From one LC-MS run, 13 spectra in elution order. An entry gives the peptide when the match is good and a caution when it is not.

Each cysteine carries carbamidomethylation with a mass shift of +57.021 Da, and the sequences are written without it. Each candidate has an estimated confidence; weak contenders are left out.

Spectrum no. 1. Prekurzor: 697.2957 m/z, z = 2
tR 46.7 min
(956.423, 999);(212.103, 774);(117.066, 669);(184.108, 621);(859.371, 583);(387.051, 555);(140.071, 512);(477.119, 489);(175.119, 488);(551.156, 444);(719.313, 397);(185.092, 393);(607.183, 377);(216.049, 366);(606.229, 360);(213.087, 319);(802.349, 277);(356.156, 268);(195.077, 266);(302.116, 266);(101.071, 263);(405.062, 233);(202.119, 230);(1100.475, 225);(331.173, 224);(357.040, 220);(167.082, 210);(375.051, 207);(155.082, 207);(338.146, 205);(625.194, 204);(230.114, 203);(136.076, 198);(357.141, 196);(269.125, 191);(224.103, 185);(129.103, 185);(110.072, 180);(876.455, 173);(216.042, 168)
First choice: QTGSPGM[Oxidation]IY[Phospho]STR [high]
Calculated monoisotopic mass: 1392.5745 Da | Matched intensity: 47% | Protein's organism: Mus musculus | Neutral mass: 1392.577 Da
Fragment matches: 101.071 a1; 136.076 Imm-Y; 175.119 y1; 202.119 a2; 212.103 b2-18; 213.087 b2-17; 216.042 Imm-Y(ph); 230.114 b2; 269.125 b3-18; 302.116 int PGM[Oxidation]; 356.156 b4-18; 357.141 b4-17; 606.229 y4; 719.313 y5; 802.349 y6-64; 859.371 y7-64; 956.423 y8-64; 1100.475 y10-64

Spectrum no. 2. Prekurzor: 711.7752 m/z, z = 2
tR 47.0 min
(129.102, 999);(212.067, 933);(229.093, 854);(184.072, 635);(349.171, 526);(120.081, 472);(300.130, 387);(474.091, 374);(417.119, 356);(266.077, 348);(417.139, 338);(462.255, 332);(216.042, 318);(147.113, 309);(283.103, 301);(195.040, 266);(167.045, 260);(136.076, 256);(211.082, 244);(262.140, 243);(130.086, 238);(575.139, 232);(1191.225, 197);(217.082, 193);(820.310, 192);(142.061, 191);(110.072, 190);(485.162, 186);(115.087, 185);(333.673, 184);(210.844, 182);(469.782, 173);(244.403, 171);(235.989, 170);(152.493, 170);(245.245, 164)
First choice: NNASTDY[Phospho]DLSDK [moderate]; NNAS[Phospho]TDYDLSDK [very low]; NNAST[Phospho]DYDLSDK [very low]
Neutral mass: 1421.536 Da
Fragment matches (top candidate): 129.102 y1-18; 130.086 y1-17; 136.076 Imm-Y; 147.113 y1; 211.082 b2-18; 212.067 b2-17; 216.042 Imm-Y(ph); 217.082 int TD; 229.093 b2; 262.140 y2; 283.103 b3-17; 300.130 b3; 349.171 y3; 462.255 y4; 474.091 int DY[Phospho]D; 575.139 int TDY[Phospho]D; 820.310 y6

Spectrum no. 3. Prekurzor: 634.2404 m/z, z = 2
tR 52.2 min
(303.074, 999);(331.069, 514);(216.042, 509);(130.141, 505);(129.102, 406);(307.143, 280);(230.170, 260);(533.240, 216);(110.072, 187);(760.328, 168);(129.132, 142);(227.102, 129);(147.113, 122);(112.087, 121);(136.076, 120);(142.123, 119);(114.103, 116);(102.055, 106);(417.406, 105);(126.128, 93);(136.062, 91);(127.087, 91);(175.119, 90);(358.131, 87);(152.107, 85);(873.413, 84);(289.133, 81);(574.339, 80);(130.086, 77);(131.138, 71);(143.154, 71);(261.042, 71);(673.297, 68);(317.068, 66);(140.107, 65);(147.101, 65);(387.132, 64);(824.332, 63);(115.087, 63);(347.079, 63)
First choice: SY[Phospho]LSGM[Oxidation]PECK [high]; S[Phospho]YLSGM[Oxidation]PECK [very low]
Calculated monoisotopic mass: 1266.4662 Da | Matched intensity: 58% | Protein's organism: Mus musculus | Neutral mass: 1266.466 Da
Fragment matches (top candidate): 102.055 Imm-E; 129.102 y1-18; 130.086 y1-17; 136.076 Imm-Y; 147.113 y1; 216.042 Imm-Y(ph); 289.133 y2-18; 303.074 a2; 307.143 y2; 331.069 b2; 387.132 int PEC; 533.240 y4; 673.297 y6-64; 760.328 y7-64; 824.332 y7; 873.413 y8-64

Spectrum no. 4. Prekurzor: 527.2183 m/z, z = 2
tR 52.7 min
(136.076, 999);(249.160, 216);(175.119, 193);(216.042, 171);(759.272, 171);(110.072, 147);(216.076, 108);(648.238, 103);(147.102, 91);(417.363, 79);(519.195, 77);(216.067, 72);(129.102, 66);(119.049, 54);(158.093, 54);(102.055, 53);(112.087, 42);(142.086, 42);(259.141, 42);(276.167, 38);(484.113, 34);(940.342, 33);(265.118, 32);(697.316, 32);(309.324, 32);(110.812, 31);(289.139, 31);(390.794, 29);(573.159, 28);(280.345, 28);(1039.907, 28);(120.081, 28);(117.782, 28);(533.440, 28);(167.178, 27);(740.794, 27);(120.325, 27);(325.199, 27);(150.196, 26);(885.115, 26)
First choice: LYEEY[Phospho]TR [high]
Calculated monoisotopic mass: 1052.4216 Da | Matched intensity: 64% | Neutral mass: 1052.422 Da
Fragment matches: 102.055 Imm-E; 112.087 Imm-R-17; 136.076 Imm-Y; 158.093 y1-17; 175.119 y1; 216.042 Imm-Y(ph); 249.160 a2; 259.141 b2-18; 276.167 y2; 519.195 y3; 648.238 y4; 759.272 y5-18; 940.342 y6

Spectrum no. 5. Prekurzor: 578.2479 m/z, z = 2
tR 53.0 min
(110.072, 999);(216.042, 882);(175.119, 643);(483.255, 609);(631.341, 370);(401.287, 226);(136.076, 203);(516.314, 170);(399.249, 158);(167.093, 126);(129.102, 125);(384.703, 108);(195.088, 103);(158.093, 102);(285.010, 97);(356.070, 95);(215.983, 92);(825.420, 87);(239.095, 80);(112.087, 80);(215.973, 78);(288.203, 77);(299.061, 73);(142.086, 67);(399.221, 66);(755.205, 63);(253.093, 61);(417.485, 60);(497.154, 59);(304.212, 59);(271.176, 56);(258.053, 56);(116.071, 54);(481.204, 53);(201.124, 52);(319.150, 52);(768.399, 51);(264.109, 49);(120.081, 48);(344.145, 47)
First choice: Y[Phospho]SGHDDLIR [moderate]; YS[Phospho]GHDDLIR [very low]
Protein's organism: Mus musculus | Neutral mass: 1154.481 Da
Fragment matches (top candidate): 110.072 Imm-H; 112.087 Imm-R-17; 136.076 Imm-Y; 158.093 y1-17; 167.093 int GH-28; 175.119 y1; 195.088 int GH; 216.042 a1; 253.093 int HD; 271.176 y2-17; 288.203 y2; 344.145 int DDL; 384.703 y6^2; 401.287 y3; 481.204 int HDDL; 516.314 y4; 631.341 y5; 755.205 b6; 768.399 y6; 825.420 y7

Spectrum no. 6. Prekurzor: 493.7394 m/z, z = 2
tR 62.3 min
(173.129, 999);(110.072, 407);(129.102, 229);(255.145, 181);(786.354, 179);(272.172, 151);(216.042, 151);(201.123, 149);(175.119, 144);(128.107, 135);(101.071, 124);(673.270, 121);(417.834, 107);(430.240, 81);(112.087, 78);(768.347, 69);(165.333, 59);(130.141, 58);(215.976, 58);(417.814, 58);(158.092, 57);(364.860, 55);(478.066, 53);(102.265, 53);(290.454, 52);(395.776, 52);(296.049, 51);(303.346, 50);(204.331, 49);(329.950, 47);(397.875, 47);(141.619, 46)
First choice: TVLY[Phospho]GTPR [very high]
Calculated monoisotopic mass: 985.4634 Da | Matched intensity: 57% | Protein's organism: Mus musculus | Neutral mass: 985.464 Da
Fragment matches: 112.087 Imm-R-17; 158.092 y1-17; 173.129 a2; 175.119 y1; 201.123 b2; 216.042 Imm-Y(ph); 255.145 y2-17; 272.172 y2; 430.240 y4; 673.270 y5; 768.347 y6-18; 786.354 y6

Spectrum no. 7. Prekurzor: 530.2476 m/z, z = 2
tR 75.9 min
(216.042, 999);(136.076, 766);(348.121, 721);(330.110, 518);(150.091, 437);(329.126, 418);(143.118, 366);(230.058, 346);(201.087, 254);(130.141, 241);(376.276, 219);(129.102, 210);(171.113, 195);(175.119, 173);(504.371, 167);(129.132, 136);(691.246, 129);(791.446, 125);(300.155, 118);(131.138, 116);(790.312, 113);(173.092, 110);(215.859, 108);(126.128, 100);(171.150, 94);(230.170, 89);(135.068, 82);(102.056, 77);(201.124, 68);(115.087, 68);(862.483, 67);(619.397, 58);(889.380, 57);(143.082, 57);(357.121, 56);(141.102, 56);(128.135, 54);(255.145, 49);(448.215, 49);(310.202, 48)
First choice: GIVVY[Phospho]TGDR [very high]
Calculated monoisotopic mass: 1058.4798 Da | Matched intensity: 35% | Protein's organism: Mus musculus | Neutral mass: 1058.481 Da
Fragment matches: 136.076 Imm-Y; 143.118 a2; 171.113 b2; 175.119 y1; 216.042 Imm-Y(ph); 448.215 y4; 691.246 y5; 790.312 y6; 889.380 y7

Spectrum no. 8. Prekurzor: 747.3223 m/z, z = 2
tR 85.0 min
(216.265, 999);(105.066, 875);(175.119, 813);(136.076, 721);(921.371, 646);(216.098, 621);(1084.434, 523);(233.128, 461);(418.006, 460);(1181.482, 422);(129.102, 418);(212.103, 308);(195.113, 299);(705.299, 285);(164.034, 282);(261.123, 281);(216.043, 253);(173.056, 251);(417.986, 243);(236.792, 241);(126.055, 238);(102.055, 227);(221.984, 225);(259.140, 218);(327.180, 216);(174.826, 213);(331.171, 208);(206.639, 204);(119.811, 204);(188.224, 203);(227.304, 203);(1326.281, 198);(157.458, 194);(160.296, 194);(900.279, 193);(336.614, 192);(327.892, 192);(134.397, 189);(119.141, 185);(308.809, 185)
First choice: SQPPYTDY[Phospho]VSTR [very high]
Calculated monoisotopic mass: 1492.6235 Da | Matched intensity: 33% | Protein's organism: Mus musculus | Neutral mass: 1492.630 Da
Fragment matches: 136.076 Imm-Y; 175.119 y1; 216.043 Imm-Y(ph); 216.098 b2; 259.140 y2-17; 705.299 y5; 921.371 y7; 1084.434 y8; 1181.482 y9

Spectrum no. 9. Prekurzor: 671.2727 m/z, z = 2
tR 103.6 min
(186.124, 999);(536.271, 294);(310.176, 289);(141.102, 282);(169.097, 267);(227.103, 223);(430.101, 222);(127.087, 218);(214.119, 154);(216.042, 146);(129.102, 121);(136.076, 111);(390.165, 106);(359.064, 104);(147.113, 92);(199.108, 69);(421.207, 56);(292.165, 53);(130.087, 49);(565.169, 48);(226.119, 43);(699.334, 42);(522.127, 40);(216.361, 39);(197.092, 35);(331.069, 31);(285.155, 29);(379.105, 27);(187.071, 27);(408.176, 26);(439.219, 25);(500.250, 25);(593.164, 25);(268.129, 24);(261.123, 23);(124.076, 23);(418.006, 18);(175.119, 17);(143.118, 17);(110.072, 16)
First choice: NVADY[Phospho]YPEYK [very high]
Calculated monoisotopic mass: 1340.5326 Da | Matched intensity: 76% | Protein's organism: Mus musculus | Neutral mass: 1340.531 Da
Fragment matches: 129.102 y1-18; 130.087 y1-17; 136.076 Imm-Y; 147.113 y1; 186.124 a2; 187.071 int AD; 197.092 b2-17; 199.108 int PE-28; 214.119 b2; 216.042 Imm-Y(ph); 227.103 int PE; 261.123 int YP; 268.129 b3-17; 285.155 b3; 292.165 y2-18; 310.176 y2; 331.069 int DY[Phospho]-28; 359.064 int DY[Phospho]; 390.165 int YPE; 421.207 y3-18; 430.101 int ADY[Phospho]; 439.219 y3; 522.127 int DY[Phospho]Y; 536.271 y4; 593.164 int ADY[Phospho]Y; 699.334 y5

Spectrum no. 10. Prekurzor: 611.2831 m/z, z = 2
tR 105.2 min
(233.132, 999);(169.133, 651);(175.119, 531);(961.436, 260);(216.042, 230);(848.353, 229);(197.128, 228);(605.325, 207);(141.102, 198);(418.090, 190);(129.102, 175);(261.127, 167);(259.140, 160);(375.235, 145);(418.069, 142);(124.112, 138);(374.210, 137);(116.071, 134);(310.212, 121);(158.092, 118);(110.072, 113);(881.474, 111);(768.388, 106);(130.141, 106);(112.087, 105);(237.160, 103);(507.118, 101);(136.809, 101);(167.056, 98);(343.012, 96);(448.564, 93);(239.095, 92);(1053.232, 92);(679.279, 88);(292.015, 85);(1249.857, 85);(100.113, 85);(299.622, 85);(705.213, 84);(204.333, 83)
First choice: M[Oxidation]LLY[Phospho]TEVTR [very high]
Calculated monoisotopic mass: 1220.5512 Da | Matched intensity: 51% | Protein's organism: Mus musculus | Neutral mass: 1220.552 Da
Fragment matches: 112.087 Imm-R-17; 158.092 y1-17; 175.119 y1; 197.128 b2-64; 216.042 Imm-Y(ph); 233.132 a2; 259.140 y2-17; 261.127 b2; 310.212 b3-64; 374.210 b3; 375.235 y3; 605.325 y5; 848.353 y6; 961.436 y7

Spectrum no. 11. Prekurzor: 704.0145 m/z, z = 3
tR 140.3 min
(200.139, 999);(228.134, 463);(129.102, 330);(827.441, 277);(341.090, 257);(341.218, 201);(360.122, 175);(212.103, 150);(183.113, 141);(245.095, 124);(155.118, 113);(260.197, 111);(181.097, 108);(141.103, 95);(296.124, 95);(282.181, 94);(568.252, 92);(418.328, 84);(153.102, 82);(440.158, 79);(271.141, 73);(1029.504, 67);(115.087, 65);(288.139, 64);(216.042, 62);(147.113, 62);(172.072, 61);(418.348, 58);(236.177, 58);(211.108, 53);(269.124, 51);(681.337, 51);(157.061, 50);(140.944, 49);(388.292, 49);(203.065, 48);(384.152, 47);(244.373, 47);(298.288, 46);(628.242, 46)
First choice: NLIPM[Oxidation]DPNGLSDPY[Phospho]VKLK [high]
Calculated monoisotopic mass: 2109.0217 Da | Matched intensity: 74% | Neutral mass: 2109.022 Da
Fragment matches: 129.102 y1-18; 147.113 y1; 172.072 int NG; 200.139 a2; 203.065 int SD; 211.108 b2-17; 212.103 int PN; 216.042 Imm-Y(ph); 228.134 b2; 245.095 int PM[Oxidation]; 260.197 y2; 269.124 int PNG; 341.090 int PY[Phospho]; 341.218 b3; 360.122 int PM[Oxidation]D; 384.152 int DPNG; 388.292 y3; 440.158 int PY[Phospho]V; 568.252 int PY[Phospho]VK; 628.242 int PM[Oxidation]DPNG; 681.337 int PY[Phospho]VKL; 827.441 y6; 1029.504 y8

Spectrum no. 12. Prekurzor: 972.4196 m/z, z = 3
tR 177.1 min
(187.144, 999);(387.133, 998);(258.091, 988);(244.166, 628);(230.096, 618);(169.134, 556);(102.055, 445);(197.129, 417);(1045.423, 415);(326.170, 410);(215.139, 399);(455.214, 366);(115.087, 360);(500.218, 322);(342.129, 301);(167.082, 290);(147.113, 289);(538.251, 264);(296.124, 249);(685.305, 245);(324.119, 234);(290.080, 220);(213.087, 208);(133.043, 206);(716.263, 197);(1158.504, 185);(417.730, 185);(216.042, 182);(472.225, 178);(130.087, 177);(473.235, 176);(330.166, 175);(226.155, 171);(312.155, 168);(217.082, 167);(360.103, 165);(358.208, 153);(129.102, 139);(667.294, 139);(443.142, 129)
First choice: TIDDEPVEETEIPCEISELY[Phospho]DNPK [high]
Calculated monoisotopic mass: 2914.2355 Da | Matched intensity: 65% | Protein's organism: Mus musculus | Neutral mass: 2914.237 Da
Fragment matches: 102.055 Imm-E; 129.102 y1-18; 130.087 y1-17; 133.043 Imm-C(cam); 147.113 y1; 187.144 a2; 197.129 b2-18; 215.139 b2; 216.042 Imm-Y(ph); 226.155 y2-18; 244.166 y2; 312.155 b3-18; 324.119 int DEP-18; 326.170 int EPV; 330.166 b3; 342.129 int DEP; 358.208 y3; 360.103 int DDE; 387.133 int PCE; 455.214 int EPVE; 473.235 y4; 500.218 int EIPC; 685.305 int PVEETE; 716.263 y5; 1045.423 y8; 1158.504 y9

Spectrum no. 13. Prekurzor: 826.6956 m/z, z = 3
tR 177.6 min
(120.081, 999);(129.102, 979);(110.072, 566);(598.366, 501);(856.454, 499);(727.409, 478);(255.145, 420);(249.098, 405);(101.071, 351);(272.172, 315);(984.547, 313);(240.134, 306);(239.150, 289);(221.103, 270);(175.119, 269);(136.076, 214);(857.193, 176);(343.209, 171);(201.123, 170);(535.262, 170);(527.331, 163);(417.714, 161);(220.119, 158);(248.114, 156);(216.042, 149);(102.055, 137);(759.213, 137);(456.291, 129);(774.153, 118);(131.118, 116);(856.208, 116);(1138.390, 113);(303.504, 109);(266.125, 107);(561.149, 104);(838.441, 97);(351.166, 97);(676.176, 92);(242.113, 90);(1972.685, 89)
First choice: QHS[Phospho]Y[Phospho]DTFVDLQKEEAALAPR [moderate]; QHSY[Phospho]DT[Phospho]FVDLQKEEAALAPR [very low]; QHS[Phospho]YDT[Phospho]FVDLQKEEAALAPR [very low]
Protein's organism: Mus musculus | Neutral mass: 2477.065 Da
Fragment matches (top candidate): 101.071 a1; 102.055 Imm-E; 110.072 Imm-H; 120.081 Imm-F; 136.076 Imm-Y; 175.119 y1; 216.042 Imm-Y(ph); 248.114 b2-18; 249.098 b2-17; 255.145 y2-17; 266.125 b2; 272.172 y2; 343.209 y3; 456.291 y4; 527.331 y5; 598.366 y6; 727.409 y7; 774.153 b5-17; 838.441 y8-18; 856.454 y8; 984.547 y9

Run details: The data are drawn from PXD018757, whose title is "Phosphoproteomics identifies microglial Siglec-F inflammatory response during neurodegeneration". Sample organism: Mus musculus. Sample details: method: TMT labelled, phosphopeptide enrichment, LC-MS/MS; extract: phosphotyrosine enrichment. The proteins underwent trypsin digestion. The data were collected using HCD fragmentation.